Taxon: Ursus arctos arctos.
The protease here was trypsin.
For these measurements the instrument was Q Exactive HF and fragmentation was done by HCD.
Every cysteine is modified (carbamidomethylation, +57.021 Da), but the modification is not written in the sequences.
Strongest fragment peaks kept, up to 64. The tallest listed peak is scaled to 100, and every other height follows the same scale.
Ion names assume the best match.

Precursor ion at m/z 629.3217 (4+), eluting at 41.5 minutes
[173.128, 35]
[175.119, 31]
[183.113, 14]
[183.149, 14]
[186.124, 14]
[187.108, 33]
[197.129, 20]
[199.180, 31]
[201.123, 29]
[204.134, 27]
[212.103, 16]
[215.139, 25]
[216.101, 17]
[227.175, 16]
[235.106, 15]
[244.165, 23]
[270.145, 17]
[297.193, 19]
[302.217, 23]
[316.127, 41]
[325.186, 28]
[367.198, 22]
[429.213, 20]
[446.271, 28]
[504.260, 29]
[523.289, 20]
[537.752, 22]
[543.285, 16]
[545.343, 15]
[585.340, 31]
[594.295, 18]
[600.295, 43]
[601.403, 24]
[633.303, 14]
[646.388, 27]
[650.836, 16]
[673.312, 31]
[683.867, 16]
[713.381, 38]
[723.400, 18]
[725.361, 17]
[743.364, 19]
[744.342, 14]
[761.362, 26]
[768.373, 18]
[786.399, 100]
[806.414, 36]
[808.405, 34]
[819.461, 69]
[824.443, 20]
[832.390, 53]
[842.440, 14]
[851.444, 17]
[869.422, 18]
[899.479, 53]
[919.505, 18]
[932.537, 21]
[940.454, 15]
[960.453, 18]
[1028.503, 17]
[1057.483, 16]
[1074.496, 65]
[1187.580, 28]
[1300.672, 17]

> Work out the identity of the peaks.
mz,ion
204.134,y2 +GK
367.198,y3 +Y
504.260,y4 +H
633.303,y5 +E
761.362,y6 +Q
832.390,y7 +A
960.453,y8 +Q
1074.496,y9 +N
537.752,y9++
1187.580,y10 +L
594.295,y10++
1300.672,y11 +L
650.836,y11++
187.108,b2 +SV
673.312,b7
786.399,b8 +L
899.479,b9 +I
543.285,b10++ +W
186.124,y2-H2O
429.213,IWE internal

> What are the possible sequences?
SVGGKEDLIWELLNQAQEHYGK
Confidence in the match: 99%

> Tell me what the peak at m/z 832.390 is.
m/z 832.390 is due to y7, that is, the last 7 residues (AQEHYGK), charge 1+.

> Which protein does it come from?
Serotransferrin (TF, A0A452RUE7, Ursus americanus), residues 280 to 301 (not unique: other genes encoding it, 2).

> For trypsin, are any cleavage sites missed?
Missed cleavages: 1; C-terminal to K5.

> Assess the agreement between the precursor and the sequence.
Error +1.0 ppm vs. calculated m/z 629.3210.